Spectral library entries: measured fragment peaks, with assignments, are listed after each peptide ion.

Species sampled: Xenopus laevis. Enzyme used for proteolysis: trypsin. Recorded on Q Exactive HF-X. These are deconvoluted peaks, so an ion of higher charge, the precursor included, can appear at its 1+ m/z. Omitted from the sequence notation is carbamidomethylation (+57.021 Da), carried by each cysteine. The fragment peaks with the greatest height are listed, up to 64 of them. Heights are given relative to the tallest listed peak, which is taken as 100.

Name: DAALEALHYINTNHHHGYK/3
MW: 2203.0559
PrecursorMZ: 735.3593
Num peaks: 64
110.071 34 H immonium
129.102 9 y1-H2O+
130.086 5 y1-NH3+
136.076 4 Y immonium
141.066 5
147.113 9 y1+
157.133 12 AL-CO internal
159.076 58 a2+
185.128 8 AL internal
187.071 100 b2+
213.087 10
243.134 6 LE internal
251.150 5 LH internal
258.108 84 b3+
273.134 5
275.125 5 HH internal
310.176 5 y2+
314.171 12 ALE internal
322.187 9 ALH internal
367.197 19 y3+
371.192 9 b4+
385.207 7 AALE internal
414.213 6 LHY internal
451.230 9 EALH internal
485.247 7 ALHY internal
500.235 4 b5+
504.256 27 y4+
564.314 6
571.272 5 b6+
601.251 9
614.294 7
635.351 4
641.315 17 y5+
727.377 9
751.855 5 y12-H2O++
778.372 9 y6+
821.413 4 b8+
880.406 4
892.417 7 y7+
993.464 10 y8+
1017.462 4
1090.490 7 y9-NH3+
1107.507 24 y9+
1203.570 4 y10-NH3+
1211.556 7
1220.592 25 y10+
1365.641 6 y11-H2O+
1374.605 4
1383.655 41 y11+
1503.692 18 y12-NH3+
1520.712 62 y12+
1557.738 6
1615.776 6 y13-H2O+
1633.796 21 y13+
1687.800 12 y14-NH3+
1704.833 38 y14+
1798.843 14
1815.861 31 y15-H2O+
1833.876 52 y15+
1928.944 17 y16-H2O+
1946.960 43 y16+
2000.981 11 y17-NH3+
2017.998 35 y17+
2204.063 6 parent+
Posterior probability: 0.99